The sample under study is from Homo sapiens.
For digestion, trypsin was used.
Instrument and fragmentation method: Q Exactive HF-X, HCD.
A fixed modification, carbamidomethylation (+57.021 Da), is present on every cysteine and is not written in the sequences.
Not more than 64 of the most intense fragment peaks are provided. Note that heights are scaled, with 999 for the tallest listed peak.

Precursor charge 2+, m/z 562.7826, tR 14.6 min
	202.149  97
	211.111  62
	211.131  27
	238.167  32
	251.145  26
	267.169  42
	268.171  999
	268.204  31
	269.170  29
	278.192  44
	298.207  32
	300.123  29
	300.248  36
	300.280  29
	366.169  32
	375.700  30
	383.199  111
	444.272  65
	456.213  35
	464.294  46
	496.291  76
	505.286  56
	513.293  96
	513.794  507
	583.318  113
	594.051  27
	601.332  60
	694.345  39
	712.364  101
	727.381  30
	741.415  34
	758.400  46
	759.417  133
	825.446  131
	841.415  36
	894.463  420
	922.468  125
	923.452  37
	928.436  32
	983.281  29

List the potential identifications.
S(ph)K(+4)ISEEVSR(+6)
Estimated confidence: 95%

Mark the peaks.
268.171 y2 +SR(+6); 496.291 y4 +EV; 712.364 y6 +SE; 825.446 y7 +I; 300.123 b2 +S(ph)K(+4); 251.145 y2-NH3; 694.345 y6-H2O; 202.149 b2-H3PO4; 759.417 b7-H3PO4; 513.794 p-H3PO4^2

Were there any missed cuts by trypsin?
The peptide contains none.

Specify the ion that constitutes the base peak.
That peak, m/z 268.171, is y2: the last 2 residues (SR), charge 1+.